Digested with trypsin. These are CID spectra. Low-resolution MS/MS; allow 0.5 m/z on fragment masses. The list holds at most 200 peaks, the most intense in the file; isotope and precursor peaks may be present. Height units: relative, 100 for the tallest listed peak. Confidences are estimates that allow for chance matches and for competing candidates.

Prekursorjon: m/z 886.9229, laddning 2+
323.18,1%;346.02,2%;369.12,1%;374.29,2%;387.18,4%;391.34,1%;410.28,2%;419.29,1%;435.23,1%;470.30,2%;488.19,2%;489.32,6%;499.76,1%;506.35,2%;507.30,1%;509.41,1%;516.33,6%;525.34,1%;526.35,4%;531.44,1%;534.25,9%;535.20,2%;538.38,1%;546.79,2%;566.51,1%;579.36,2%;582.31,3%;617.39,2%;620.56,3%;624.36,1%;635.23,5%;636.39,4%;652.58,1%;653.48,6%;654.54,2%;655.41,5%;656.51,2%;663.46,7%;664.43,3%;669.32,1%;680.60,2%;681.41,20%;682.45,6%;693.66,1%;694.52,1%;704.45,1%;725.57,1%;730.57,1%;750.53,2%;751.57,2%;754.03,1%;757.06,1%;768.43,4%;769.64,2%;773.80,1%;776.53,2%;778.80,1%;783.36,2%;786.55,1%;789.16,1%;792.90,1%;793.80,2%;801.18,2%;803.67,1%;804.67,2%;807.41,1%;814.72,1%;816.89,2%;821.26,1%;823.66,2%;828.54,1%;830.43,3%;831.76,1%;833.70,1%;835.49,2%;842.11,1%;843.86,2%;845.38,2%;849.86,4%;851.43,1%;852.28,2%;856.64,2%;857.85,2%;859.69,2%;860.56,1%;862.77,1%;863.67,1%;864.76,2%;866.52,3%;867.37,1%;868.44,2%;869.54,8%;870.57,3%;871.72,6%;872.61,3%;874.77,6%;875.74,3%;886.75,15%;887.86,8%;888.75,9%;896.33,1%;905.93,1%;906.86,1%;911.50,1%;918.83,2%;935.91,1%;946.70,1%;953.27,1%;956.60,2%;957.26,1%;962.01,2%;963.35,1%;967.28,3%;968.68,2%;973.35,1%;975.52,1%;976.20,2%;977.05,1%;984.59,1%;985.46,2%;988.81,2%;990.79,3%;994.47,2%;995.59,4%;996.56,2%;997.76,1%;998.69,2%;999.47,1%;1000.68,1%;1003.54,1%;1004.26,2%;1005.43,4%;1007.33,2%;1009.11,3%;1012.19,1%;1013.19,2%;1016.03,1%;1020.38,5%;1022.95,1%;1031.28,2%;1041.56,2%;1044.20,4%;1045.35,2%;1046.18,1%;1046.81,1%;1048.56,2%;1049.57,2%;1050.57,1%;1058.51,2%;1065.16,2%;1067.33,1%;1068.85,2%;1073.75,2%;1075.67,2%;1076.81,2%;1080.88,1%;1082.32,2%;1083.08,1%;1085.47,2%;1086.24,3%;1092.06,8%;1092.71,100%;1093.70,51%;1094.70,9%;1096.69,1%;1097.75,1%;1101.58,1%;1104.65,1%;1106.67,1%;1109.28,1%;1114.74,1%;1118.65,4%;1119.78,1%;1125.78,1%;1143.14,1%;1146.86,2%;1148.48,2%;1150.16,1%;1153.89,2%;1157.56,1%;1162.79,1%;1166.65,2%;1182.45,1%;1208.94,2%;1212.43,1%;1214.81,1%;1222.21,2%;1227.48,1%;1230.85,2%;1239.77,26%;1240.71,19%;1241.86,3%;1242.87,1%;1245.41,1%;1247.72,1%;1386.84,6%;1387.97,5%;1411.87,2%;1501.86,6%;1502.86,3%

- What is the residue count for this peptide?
  15 amino acid residues.

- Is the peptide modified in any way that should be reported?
  Modifications to report: none.

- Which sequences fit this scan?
  DGVDFFPLNIEYSEK, 99%

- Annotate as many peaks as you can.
  526.35  y4
655.41  y5
768.43  y6
995.59  y8
1092.71  y9
1239.77  y10
620.56  y10 2+
1386.84  y11
1501.86  y12
387.18  b4
534.25  b5
681.41  b6
1118.65  b10
1075.67  y9-NH3
516.33  b5-H2O
663.46  b6-H2O
506.35  a5
653.48  a6
535.20  b5 isotope
656.51  y5 isotope
682.45  b6 isotope
996.56  y8 isotope
1093.70  y9 isotope
1119.78  b10 isotope
1240.71  y10 isotope
1387.97  y11 isotope
1502.86  y12 isotope